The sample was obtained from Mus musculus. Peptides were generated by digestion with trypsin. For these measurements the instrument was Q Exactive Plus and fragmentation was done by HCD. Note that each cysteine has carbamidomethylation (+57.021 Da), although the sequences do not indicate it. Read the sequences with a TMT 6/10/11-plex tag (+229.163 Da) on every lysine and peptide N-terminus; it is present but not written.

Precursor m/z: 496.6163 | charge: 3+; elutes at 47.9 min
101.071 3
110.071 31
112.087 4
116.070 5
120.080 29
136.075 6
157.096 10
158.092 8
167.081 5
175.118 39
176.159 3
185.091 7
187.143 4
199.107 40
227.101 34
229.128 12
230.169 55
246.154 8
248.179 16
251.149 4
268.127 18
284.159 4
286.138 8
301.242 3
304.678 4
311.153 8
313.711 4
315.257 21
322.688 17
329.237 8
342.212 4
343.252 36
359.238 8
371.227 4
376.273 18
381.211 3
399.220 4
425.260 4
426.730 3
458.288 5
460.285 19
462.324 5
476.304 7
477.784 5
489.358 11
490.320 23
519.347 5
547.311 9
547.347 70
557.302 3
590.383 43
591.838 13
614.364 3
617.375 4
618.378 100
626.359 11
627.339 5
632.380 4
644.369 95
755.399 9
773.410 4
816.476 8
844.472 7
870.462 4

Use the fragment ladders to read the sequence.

Neutral precursor mass: 1486.827 Da, from m/z 496.6163 at charge 3+.

y ladder (C-terminus first), start = water + proton (19.018):
y1 175.118: +156.100 = R
y2 246.154: +71.036 = A
y3 359.238: +113.084 = L/I
y4 460.285: +101.047 = T
y5 547.311: +87.026 = S
y6 644.369: +97.058 = P
y7 773.410: +129.041 = E
y8 870.462: +97.052 = P
Going from the last y ion to the whole peptide (MH+): 617.37 = a gap, left open

From the N-terminus, the b series, with one proton (1.007) as its origin:
b1 343.252: +342.245 = L/I with the terminal +229.16
b2 490.320: +147.068 = F
b 618.378: +128.058 = a gap, perhaps Q, or A + G
b 844.472: +226.094 = a gap, perhaps E + P

Together the steps give LF[128.058 Da]PEPSTLAR, with each open stretch written as its mass. Read L as L or I.

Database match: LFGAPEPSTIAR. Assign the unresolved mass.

GA weighs 128.059, for the gap of 128.058.
Peptide mass: 1486.835 Da (calculated).

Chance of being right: 99%
Identified fragments:
imm R-NH3	112.087
imm F	120.080
int PS-CO	157.096
y1-NH3	158.092
int PS-H2O	167.081
y1	175.118
int PS	185.091
int PE-CO	199.107
int PE	227.101
y2-NH3	229.128
whole tag	230.169
y2	246.154
int PST-H2O	268.127
int PST	286.138
a1	315.257
y6 2+	322.688
y3-NH3	342.212
b1	343.252
y3	359.238
int PSTI	399.220
y8-H2O 2+	426.730
y4	460.285
a2	462.324
b2	490.320
a3	519.347
y5	547.311
a4	590.383
b4	618.378
y6-H2O	626.359
y6-NH3	627.339
y6	644.369
y7-H2O	755.399
y7	773.410
a6	816.476
b6	844.472
y8	870.462